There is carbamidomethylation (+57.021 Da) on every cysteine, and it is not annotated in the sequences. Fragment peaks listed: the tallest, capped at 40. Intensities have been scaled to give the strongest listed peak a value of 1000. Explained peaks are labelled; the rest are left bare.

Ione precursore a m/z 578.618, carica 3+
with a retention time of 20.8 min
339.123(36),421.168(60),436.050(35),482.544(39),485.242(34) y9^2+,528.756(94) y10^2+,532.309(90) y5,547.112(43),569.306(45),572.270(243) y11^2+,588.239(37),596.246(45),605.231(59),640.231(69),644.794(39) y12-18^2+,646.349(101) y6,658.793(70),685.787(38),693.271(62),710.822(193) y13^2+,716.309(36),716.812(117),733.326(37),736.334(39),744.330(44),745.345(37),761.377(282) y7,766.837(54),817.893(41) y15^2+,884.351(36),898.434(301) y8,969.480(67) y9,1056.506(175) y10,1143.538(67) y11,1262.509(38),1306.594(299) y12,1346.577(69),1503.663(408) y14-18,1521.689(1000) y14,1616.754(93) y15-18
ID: VITNYSSAHDNTGNLK
Match confidence: high
Matched intensity: 75%; Backbone bonds with an ion: 11 of 15; Residues whose order the peaks leave open: T12-K16

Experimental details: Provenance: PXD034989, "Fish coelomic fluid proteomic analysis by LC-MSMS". For digestion, trypsin was used. Data were collected on timsTOF Pro.